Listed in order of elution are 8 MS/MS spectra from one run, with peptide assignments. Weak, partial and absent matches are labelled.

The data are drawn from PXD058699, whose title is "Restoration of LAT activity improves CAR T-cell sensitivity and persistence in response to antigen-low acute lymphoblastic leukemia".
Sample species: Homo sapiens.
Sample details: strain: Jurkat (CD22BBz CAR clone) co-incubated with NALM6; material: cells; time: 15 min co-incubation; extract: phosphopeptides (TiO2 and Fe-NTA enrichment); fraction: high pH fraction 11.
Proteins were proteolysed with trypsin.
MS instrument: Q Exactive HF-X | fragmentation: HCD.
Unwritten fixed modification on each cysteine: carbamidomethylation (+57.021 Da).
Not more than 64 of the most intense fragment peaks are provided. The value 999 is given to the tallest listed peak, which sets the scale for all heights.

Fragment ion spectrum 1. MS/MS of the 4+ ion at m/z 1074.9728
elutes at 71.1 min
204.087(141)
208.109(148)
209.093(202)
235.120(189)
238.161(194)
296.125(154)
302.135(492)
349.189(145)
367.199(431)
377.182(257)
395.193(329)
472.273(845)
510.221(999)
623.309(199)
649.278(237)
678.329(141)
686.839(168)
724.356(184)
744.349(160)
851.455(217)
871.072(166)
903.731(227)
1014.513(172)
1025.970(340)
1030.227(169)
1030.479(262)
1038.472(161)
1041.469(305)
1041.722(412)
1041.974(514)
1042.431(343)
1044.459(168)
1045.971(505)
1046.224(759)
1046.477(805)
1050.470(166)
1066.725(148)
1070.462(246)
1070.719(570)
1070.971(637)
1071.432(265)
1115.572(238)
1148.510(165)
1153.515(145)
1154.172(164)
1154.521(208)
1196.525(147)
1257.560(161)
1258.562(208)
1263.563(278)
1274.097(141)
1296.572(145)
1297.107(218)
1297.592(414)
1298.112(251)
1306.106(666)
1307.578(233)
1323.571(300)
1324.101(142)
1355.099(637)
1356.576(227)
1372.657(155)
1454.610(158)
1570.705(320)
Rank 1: QPSVDLTDDDQTSSVPHS(+79.97)AISDIM(+15.99)SSDQETYSCK(+4.03)PHGR(+6.02)
Confidence: tentative
Not ruled out: QPSVDLTDDDQTSSVPHSAIS(+79.97)DIM(+15.99)SSDQETYSCK(+4.03)PHGR(+6.02) (doubtful); QPSVDLTDDDQTSSVPHSAISDIM(+15.99)S(+79.97)SDQETYSCK(+4.03)PHGR(+6.02) (doubtful); QPSVDLTDDDQTSSVPHSAISDIM(+15.99)SS(+79.97)DQETYSCK(+4.03)PHGR(+6.02) (doubtful)
Positional isomers that this scan does not fully resolve.
From protein: Centrosomal protein of 170 kDa (CEP170, Q5SW79)
Fragment assignments (top candidate): 510.221 [b5-NH3], 472.273 [y4], 1306.106 [y23-H3PO4(2+)], 1070.971 [parent-NH3(4+) M+1], 1355.099 [y23(2+)], 1070.719 [parent-NH3(4+)], 302.135 [int. SVD], 395.193 [b4-NH3], 1570.705 [b15-H2O], 1070.462 [parent-H2O(4+)], 1115.572 [y9], 1356.576 [b26-H3PO4(2+)], 903.731 [y23(3+)], 851.455 [y7], 1154.521 [y20(2+)], 209.093 [b2-NH3], 623.309 [b6-NH3], 238.161 [y2], 235.120 [int. PH], 724.356 [b7-NH3], 1014.513 [y8], 686.839 [y11(2+)], 1050.470 [parent-H3PO4(4+)], 1038.472 [b20-H3PO4(2+)], 1257.560 [y33(3+)], 744.349 [y12(2+)], 1454.610 [b27-NH3(2+)], 1372.657 [y11], 296.125 [b3-NH3], 208.109 [b2-H2O], 1196.525 [b11-H2O], 678.329 [y11-NH3(2+)]

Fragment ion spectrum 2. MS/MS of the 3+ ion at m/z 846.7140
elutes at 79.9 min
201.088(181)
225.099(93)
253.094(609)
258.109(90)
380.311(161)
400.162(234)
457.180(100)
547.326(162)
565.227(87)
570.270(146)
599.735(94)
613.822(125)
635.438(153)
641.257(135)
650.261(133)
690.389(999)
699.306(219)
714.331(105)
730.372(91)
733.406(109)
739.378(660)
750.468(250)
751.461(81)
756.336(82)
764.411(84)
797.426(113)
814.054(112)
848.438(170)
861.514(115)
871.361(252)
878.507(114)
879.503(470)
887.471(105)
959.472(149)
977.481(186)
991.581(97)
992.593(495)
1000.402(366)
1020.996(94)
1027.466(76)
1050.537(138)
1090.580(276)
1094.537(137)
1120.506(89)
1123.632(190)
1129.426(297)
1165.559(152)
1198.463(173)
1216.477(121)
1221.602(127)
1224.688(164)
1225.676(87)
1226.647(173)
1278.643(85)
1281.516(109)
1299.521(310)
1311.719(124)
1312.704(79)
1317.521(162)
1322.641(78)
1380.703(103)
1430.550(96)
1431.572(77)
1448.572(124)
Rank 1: DHFGLEGDEESTMLEDSVS(+79.97)PK(+4.03)K(+4.03)
Confidence: fairly confident
Not ruled out: DHFGLEGDEESTMLEDS(+79.97)VSPK(+4.03)K(+4.03) (doubtful)
Positional isomers that this scan does not fully resolve.
Matched intensity: 62%
From protein: Talin-1 (TLN1, Q9Y490)
Residues the ladder does not order: D1-H2, S17-S19, P20-K22
Fragment assignments (top candidate): 253.094 [b2], 992.593 [y9-H3PO4], 879.503 [y8-H3PO4], 1000.402 [b9], 1299.521 [b12-H2O], 1129.426 [b10], 1090.580 [y9], 871.361 [b8], 750.468 [y7-H3PO4], 400.162 [b3], 699.306 [b6], 1123.632 [y10-H3PO4], 977.481 [y8], 1198.463 [b11-H2O], 848.438 [y7], 1224.688 [y11-H3PO4], 1317.521 [b12], 380.311 [y3], 635.438 [y6-H3PO4], 959.472 [y8-H2O], 570.270 [b5], 1094.537 [y20-H3PO4(2+)], 650.261 [b12-H2O(2+)], 1221.602 [y10], 1448.572 [b13], 1311.719 [y12-H3PO4], 1216.477 [b11], 814.054 [parent-H3PO4(3+)], 733.406 [y6], 457.180 [b4], 1430.550 [b13-H2O], 599.735 [b11-H2O(2+)], 1020.996 [y19-H3PO4(2+)], 225.099 [a2], 565.227 [b10(2+)], 756.336 [b7], 1322.641 [y11]

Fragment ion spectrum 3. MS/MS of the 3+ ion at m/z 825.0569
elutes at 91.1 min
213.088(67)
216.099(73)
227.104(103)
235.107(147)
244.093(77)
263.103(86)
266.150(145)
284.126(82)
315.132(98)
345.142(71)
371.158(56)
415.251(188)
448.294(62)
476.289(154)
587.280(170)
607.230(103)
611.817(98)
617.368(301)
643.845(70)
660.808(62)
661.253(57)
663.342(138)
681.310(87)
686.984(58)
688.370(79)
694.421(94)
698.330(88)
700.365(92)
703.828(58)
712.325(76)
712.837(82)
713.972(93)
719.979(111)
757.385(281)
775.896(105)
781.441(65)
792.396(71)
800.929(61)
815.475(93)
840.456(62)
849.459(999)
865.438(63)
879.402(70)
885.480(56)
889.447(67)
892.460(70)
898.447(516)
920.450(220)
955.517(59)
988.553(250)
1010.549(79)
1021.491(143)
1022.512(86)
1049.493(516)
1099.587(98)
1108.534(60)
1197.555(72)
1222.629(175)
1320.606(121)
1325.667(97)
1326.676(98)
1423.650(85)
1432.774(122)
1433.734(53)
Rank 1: DFTNEAPPAPLPDASASPLS(+79.97)PHR(+6.02)
Confidence: fairly confident
Matched intensity: 46%
From protein: Myosin phosphatase Rho-interacting protein (MPRIP, Q6WCQ1)
Residues the ladder does not order: D1-F2, T3-E5, P7-L11, P12-D13, A14-S17, P18-S20, P21-R23
Fragment assignments: 849.459 [y17-H3PO4(2+)], 898.447 [y17(2+)], 415.251 [y3], 1222.629 [y12-H3PO4], 476.289 [int. PPAPL], 235.107 [a2], 266.150 [int. APP], 1432.774 [y14-H3PO4], 1320.606 [y12], 607.230 [b5], 611.817 [y12-H3PO4(2+)], 315.132 [int. NEA], 694.421 [y6-H3PO4], 263.103 [b2], 284.126 [int. PDA], 1010.549 [y10-H3PO4], 345.142 [int. TNE], 792.396 [y6], 889.447 [y17-H2O(2+)], 781.441 [y7-H3PO4], 660.808 [y12(2+)], 800.929 [y16-H3PO4(2+)], 1108.534 [y10], 661.253 [b6-NH3], 371.158 [int. PDAS]

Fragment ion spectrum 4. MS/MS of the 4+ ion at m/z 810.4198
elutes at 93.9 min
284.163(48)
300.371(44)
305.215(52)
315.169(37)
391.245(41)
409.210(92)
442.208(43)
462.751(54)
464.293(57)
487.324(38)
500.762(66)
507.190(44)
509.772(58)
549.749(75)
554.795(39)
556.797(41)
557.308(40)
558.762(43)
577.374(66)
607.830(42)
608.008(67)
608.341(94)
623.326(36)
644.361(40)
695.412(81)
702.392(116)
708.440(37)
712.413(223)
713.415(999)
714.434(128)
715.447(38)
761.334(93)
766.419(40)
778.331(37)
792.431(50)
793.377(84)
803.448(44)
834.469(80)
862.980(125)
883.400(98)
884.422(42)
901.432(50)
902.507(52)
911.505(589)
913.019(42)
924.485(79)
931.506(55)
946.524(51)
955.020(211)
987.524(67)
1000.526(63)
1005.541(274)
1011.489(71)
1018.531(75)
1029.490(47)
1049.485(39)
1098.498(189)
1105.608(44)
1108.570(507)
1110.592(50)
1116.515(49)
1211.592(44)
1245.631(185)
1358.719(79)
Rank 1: R(+6.02)LDES(+79.97)LTQSLTSPGPVLLHPSPSTTQAASR(+6.02)
Confidence: fairly confident
Matched intensity: 58%
From protein: Centrosome-associated protein CEP250 (CEP250, Q9BV73)
Residues the ladder does not order: R1-D3, E4-T7, P15-V16, P20-S21, P22-R30
Fragment assignments: 911.505 [y18(2+)], 1108.570 [y11], 1005.541 [y20(2+)], 955.020 [y19(2+)], 1098.498 [b9-H2O], 1245.631 [y12], 862.980 [y17(2+)], 702.392 [b6-H3PO4], 883.400 [b7-H2O], 608.341 [y18(3+) M+1], 834.469 [y16(2+)], 1358.719 [y13], 924.485 [y9], 1018.531 [b9-H3PO4], 549.749 [b9-H2O(2+)], 608.008 [y18(3+)], 577.374 [int. PGPVLL], 509.772 [b9-H3PO4(2+)], 464.293 [int. PGPVL], 931.506 [b8-H3PO4], 462.751 [y9(2+)], 902.507 [y18-H2O(2+)], 946.524 [y19-NH3(2+)], 901.432 [b7], 1116.515 [b9], 1029.490 [b8], 1211.592 [b10-H2O], 803.448 [b7-H3PO4], 1105.608 [y22(2+)], 442.208 [b7-H2O(2+)], 558.762 [b9(2+)], 884.422 [b16(2+)], 391.245 [b3], 554.795 [y11(2+)], 623.326 [y12(2+)]

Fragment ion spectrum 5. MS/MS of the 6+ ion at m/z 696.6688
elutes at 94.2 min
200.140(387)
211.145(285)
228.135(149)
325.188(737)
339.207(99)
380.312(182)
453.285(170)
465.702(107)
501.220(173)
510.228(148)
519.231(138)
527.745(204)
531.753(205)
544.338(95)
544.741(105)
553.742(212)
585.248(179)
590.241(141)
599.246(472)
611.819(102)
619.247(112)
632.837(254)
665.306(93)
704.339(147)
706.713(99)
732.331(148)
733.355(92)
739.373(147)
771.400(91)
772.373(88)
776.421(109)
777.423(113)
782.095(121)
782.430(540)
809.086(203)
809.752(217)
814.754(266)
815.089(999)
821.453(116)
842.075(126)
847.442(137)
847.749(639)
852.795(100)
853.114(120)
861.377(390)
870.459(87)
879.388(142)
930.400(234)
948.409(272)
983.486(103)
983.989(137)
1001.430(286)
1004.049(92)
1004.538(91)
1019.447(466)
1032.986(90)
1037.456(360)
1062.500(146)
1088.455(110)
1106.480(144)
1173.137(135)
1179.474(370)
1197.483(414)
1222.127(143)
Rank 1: EGPTDHLESACPLNLPLQNNHTAADMYLS(+79.97)PVR(+6.02)S(+79.97)PK(+4.03)K(+4.03)
Confidence: tentative
Fragment assignments: 325.188 [int. PLN], 847.749 [y21(3+)], 599.246 [b11(2+)], 1019.447 [b10-H2O], 1197.483 [b11], 861.377 [b8-H2O], 1179.474 [b11-H2O], 1037.456 [b10], 948.409 [b9-H2O], 380.312 [y3], 453.285 [y7(2+)], 732.331 [b7-H2O], 510.228 [b10-H2O(2+)], 1222.127 [y21-H3PO4(2+)], 879.388 [b8], 590.241 [b11-H2O(2+)], 519.231 [b10(2+)], 619.247 [b6-H2O], 544.338 [y9-H3PO4(2+)], 870.459 [y15-H3PO4(2+)]

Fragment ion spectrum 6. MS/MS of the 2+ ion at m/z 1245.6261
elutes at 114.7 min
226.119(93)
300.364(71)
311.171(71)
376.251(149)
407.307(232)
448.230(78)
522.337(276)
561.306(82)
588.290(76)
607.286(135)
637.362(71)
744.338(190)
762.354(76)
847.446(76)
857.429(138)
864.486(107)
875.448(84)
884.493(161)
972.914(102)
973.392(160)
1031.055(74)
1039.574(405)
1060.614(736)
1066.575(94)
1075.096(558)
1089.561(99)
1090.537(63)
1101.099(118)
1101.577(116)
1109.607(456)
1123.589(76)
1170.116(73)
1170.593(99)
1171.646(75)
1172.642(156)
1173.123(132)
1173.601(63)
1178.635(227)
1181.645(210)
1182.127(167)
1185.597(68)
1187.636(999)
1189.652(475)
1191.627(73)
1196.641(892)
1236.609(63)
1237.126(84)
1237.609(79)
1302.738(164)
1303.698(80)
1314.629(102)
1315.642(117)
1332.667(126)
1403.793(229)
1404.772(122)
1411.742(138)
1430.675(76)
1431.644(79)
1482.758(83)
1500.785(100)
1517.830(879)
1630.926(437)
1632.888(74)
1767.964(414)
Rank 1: S(+79.97)SSAPNVHINTIEPVNIDDLIR(+6.02)
Confidence: tentative
Not ruled out: SSS(+79.97)APNVHINTIEPVNIDDLIR(+6.02) (tentative)
Positional isomers that this scan does not fully resolve.
From protein: Serine/threonine-protein kinase B-raf (BRAF, P15056)
Fragment assignments (top candidate): 1196.641 [parent-H3PO4(2+)], 1517.830 [y13], 1060.614 [y9], 1075.096 [y19(2+)], 1189.652 [y10], 1109.607 [y20-H2O(2+)], 1630.926 [y14], 1767.964 [y15], 1039.574 [y18(2+)], 522.337 [y4], 407.307 [y3], 1403.793 [y12], 1302.738 [y11], 884.493 [y15(2+)], 1172.642 [y10-NH3], 1332.667 [b13-H3PO4], 864.486 [y7], 1500.785 [y13-NH3], 1066.575 [y19-NH3(2+)], 875.448 [b9-H3PO4], 1237.126 [parent-NH3(2+)], 448.230 [int. PNVH], 762.354 [b8-H3PO4], 1171.646 [y10-H2O], 1031.055 [y18-NH3(2+)], 637.362 [y5], 311.171 [int. PNV], 1236.609 [parent-H2O(2+)], 1090.537 [b11-H3PO4]

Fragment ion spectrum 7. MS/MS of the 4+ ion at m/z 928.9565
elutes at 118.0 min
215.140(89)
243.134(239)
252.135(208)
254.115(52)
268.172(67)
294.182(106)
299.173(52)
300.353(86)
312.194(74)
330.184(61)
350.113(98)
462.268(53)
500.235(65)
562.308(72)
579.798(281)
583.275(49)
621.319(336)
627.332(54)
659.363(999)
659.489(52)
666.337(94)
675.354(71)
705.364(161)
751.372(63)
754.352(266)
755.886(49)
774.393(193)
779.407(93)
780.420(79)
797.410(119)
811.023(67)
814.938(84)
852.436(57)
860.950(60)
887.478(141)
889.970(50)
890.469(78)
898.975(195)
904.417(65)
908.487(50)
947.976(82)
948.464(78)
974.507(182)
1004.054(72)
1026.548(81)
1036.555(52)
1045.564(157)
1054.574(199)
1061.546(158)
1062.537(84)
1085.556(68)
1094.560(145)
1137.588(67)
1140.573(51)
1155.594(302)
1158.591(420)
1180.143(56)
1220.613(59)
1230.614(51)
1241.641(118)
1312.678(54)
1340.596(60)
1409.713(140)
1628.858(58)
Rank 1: ESQLAHIK(+4.03)DEPPPLS(+79.97)PAPLTPAT(+79.97)PSSLDPFFSR(+6.02)
Confidence: confident
Matched intensity: 73%
From protein: E3 ubiquitin-protein ligase HUWE1 (HUWE1, Q7Z6Z7)
Residues the ladder does not order: E1-I7, K8-D9, P13-L14, S15-A17, P18-T20, P21-T23, S32-R33
Fragment assignments: 659.363 [y5], 1158.591 [y10], 621.319 [y11-H3PO4(2+)], 1155.594 [b10], 579.798 [y10(2+)], 754.352 [y13(2+)], 1054.574 [b20-H3PO4(2+)], 898.975 [b17-H3PO4(2+)], 774.393 [y6], 974.507 [y8], 705.364 [y13-H3PO4(2+)], 1061.546 [y9], 1094.560 [b20-H2O(2+)], 887.478 [y7], 1409.713 [y13-H3PO4], 1241.641 [y11-H3PO4], 294.182 [int. PLT-H2O], 350.113 [int. PAT(+79.97)], 779.407 [b7], 215.140 [int. LT], 814.938 [b15-H3PO4(2+)], 947.976 [b17(2+)], 1026.548 [b9], 780.420 [b14(2+)], 312.194 [int. PLT], 562.308 [y4], 1004.054 [b19-H3PO4(2+)], 675.354 [b12(2+)], 268.172 [y2], 1137.588 [b10-H2O], 500.235 [int. PSSLD], 330.184 [y5(2+)], 860.950 [y16-H3PO4(2+)], 1628.858 [b15-H3PO4], 1312.678 [y12-H3PO4], 1140.573 [y10-H2O], 1230.614 [y23-H3PO4(2+)], 755.886 [y14-H3PO4(2+)]

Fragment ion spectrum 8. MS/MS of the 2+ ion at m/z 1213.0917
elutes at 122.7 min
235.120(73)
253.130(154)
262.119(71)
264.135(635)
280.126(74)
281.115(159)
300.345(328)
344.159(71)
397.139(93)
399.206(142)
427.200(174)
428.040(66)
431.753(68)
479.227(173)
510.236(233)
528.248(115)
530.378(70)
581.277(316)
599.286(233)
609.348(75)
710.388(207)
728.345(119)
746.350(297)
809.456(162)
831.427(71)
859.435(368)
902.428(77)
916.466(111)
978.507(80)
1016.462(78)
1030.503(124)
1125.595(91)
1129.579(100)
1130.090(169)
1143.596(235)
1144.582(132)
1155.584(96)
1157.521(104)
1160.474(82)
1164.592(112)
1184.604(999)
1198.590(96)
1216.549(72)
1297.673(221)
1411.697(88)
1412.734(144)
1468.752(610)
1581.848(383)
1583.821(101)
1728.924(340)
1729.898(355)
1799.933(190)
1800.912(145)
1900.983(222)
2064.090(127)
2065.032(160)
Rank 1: S(+79.97)PPYTAFLGNLPYDVTEESIK(+4.03)
Confidence: fairly confident
Matched intensity: 57%
From protein: Eukaryotic translation initiation factor 4B (EIF4B, P23588)
Residues the ladder does not order: P2-Y4, G9-N10, P12-D14, E17-K21
Fragment assignments: 1184.604 [y10], 264.135 [b3-H3PO4], 1468.752 [y13], 1581.848 [y14], 859.435 [b8-H3PO4], 1728.924 [y15], 746.350 [b7-H3PO4], 1143.596 [b11-H3PO4], 599.286 [b6-H3PO4], 1900.983 [y17], 1297.673 [y11], 710.388 [y6], 1799.933 [y16], 427.200 [b4-H3PO4], 1130.090 [y20(2+) M+1], 809.456 [y7], 1030.503 [b10-H3PO4], 528.248 [b5-H3PO4], 916.466 [b9-H3PO4], 1129.579 [y20(2+)], 609.348 [y5]